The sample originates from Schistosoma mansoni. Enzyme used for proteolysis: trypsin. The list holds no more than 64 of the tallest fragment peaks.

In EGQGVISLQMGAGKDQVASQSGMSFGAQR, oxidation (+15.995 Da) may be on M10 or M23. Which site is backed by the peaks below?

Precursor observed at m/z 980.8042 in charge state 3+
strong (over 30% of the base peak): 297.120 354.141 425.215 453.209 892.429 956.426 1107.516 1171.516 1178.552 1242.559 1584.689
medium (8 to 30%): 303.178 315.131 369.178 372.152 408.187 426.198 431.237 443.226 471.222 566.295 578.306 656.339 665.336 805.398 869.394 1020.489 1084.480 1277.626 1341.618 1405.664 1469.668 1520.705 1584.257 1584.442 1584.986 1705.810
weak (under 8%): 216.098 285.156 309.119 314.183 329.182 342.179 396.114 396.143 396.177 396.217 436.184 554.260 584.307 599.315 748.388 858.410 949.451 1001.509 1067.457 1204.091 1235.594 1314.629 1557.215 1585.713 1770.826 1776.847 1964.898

The modification sits at M23, so the peptide is EGQGVISLQMGAGKDQVASQSGM[Oxidation]SFGAQR. The observation of y9 at 956.426, y11 at 1171.516 and y12 at 1242.559 is consistent with M23 and inconsistent with M10.

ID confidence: high, 99%
Matched peaks: 303.178 y2 +QR | 431.237 y4 +GA | 578.306 y5 +F | 665.336 y6 +S | 869.394 y8 +GM[Oxidation] | 956.426 y9 +S | 1084.480 y10 +Q | 1171.516 y11 +S | 1242.559 y12 +A | 1341.618 y13 +V | 1469.668 y14 +Q | 1584.689 y15 +D | 949.451 y19 2+ | 1235.594 y24 2+ | 315.131 b3 +EGQ | 372.152 b4 +G | 471.222 b5 +V | 584.307 b6 +I | 805.398 y8-CH4SO | 426.198 y8-H2O 2+ | 892.429 y9-CH4SO | 1020.489 y10-CH4SO | 1067.457 y10-NH3 | 1107.516 y11-CH4SO | 1178.552 y12-CH4SO | 1277.626 y13-CH4SO | 1520.705 y15-CH4SO | 297.120 b3-H2O | 354.141 b4-H2O | 453.209 b5-H2O | 566.295 b6-H2O | 443.226 a5 | 216.098 internal SQ | 285.156 internal QGV | 314.183 internal GAGK | 329.182 internal SLQ | 342.179 internal GQGV